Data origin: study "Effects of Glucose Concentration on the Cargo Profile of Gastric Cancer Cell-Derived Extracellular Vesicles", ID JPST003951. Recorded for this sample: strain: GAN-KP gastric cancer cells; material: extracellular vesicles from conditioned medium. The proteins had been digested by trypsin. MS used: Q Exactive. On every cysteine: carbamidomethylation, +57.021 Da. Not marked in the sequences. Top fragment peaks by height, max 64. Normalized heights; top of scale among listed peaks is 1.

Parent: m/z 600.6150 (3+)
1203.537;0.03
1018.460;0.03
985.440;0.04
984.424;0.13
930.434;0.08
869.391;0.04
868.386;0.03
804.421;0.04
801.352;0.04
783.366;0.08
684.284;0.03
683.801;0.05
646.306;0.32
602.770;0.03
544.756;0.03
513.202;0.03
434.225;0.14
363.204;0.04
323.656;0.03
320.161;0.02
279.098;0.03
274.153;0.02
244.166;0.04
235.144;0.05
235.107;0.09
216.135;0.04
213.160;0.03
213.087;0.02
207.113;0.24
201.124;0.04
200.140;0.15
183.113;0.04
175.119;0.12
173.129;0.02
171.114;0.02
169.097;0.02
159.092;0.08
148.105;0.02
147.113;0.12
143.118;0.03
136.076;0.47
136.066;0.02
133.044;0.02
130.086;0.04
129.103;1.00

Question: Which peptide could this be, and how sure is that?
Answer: AKYAYDSAFHPDTGEK (high)

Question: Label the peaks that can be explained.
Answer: 129.103: y1-H2O | 130.086: y1-NH3 | 136.076: immonium Y | 147.113: y1 | 183.113: b2-NH3 | 200.140: b2 | 207.113: int. YA-CO | 213.087: int. PD | 235.107: int. YA | 279.098: int. YD | 323.656: y6^2 | 363.204: b3 | 434.225: y4 | 513.202: int. YAYD | 544.756: y10^2 | 646.306: y6 | 783.366: y7 | 930.434: y8 | 1203.537: y11

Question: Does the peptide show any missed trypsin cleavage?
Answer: 1 missed, following K2.

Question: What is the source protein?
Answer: Sideroflexin-1 (Sfxn1, Q99JR1), residues 71 to 86.

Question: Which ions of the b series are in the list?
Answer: b2 and b3.